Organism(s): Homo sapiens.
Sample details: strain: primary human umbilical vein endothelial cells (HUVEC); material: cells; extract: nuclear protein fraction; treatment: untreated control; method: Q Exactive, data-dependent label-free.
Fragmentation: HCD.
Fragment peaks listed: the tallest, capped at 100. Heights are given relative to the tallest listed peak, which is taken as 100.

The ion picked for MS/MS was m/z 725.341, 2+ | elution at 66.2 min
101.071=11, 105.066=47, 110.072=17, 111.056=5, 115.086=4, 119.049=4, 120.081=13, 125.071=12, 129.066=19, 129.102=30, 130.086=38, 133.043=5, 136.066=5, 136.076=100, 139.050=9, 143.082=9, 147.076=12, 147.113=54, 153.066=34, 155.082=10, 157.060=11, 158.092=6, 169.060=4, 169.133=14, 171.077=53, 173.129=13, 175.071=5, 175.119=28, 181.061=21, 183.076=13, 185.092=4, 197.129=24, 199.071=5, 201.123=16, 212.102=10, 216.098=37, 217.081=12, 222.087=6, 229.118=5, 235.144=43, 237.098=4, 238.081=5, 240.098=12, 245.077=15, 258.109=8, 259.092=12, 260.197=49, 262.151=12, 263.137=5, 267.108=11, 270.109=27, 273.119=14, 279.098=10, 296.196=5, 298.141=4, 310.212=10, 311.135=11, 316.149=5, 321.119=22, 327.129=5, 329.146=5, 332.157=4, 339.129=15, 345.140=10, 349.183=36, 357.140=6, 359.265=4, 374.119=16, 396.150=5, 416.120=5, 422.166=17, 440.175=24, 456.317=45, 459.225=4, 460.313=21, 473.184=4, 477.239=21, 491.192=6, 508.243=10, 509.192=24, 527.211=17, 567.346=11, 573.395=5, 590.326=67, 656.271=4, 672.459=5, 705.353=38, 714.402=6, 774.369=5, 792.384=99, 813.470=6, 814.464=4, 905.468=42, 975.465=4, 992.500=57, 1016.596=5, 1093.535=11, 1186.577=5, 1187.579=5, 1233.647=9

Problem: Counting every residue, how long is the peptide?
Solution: Peptide length = 14 residues.

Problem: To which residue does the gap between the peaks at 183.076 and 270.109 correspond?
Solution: The difference is 87.033, which corresponds to serine (S), residue mass 87.032.

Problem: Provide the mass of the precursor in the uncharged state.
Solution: 1448.667 Da, found by subtracting 1.00728 from the m/z and multiplying the difference by 2.

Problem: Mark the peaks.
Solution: 101.07 [immonium Q]; 155.08 [a2]; 158.09 [y1-NH3]; 175.12 [y1]; 183.08 [b2]; 262.15 [y2]; 270.11 [b3]; 298.14 [int(LSD-H2O)]; 316.15 [int(LSD)]; 329.15 [a4]; 332.16 [y3-NH3]; 339.13 [b4-H2O]; 349.18 [y3]; 357.14 [b4]; 440.18 [b5-H2O]; 477.24 [y4]; 527.21 [b6-H2O]; 590.33 [y5]; 705.35 [y6]; 774.37 [y7-H2O]; 792.38 [y7]; 905.47 [y8]; 975.47 [y9-NH3]; 992.50 [y9]

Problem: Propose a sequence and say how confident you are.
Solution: [Gln->pyro-Glu]-QASSTSLSDLQSSR
Estimated confidence: 0.90

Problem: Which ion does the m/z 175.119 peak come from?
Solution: Peak m/z 175.119 -> y1: the last residue (R), charge 1+.

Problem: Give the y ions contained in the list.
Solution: y1, y2, y3, y4, y5, y6, y7, y8 and y9.